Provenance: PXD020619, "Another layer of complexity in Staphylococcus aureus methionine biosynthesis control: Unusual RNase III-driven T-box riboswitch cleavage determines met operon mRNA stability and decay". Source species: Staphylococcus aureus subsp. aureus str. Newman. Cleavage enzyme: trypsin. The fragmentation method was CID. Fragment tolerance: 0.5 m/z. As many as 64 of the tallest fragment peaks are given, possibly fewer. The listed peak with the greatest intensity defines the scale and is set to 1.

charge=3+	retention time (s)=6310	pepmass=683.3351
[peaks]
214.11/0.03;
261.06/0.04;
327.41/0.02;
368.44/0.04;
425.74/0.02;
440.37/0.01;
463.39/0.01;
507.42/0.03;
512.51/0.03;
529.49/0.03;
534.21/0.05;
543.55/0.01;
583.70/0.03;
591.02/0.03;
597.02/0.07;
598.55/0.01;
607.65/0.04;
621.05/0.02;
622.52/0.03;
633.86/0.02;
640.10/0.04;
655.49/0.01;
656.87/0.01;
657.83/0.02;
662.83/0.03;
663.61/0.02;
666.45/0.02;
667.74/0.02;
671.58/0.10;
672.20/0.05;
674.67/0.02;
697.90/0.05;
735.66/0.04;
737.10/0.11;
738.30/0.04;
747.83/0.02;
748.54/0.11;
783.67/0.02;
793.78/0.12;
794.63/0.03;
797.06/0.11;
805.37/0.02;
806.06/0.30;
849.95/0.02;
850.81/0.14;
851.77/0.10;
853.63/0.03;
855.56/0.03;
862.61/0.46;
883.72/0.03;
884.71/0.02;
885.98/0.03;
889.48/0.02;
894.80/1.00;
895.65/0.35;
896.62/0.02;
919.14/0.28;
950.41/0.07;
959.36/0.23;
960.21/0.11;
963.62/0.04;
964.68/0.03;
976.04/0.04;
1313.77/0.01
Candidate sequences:
* MESDLMQHIIDLDEGK(+8.01)R(+10.01) | near certain
Mods: a heavy SILAC label on K16 and a heavy SILAC label on R17 | Precursor error: +0.1 ppm | Bond coverage: 11 of 16 | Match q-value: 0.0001 | Protein: Phosphoribosylamine--glycine ligase (purD, P65895) | Protein positions: 298-314 | Species: Staphylococcus aureus | Measured neutral mass: 2046.983 Da | Stretches of unproven order: S3-D4, H8-I9, E14-R17
Peak labels:
507.42	y4
622.52	y5 +D
735.66	y6 +L
368.44	y6++
850.81	y7 +D
963.62	y8 +I
607.65	y10++ +HI
671.58	y11++ +Q
737.10	y12++ +M
793.78	y13++ +L
894.80	y15++ +SD
597.02	y15+++
959.36	y16++ +E
1313.77	b11
851.77	y7 13C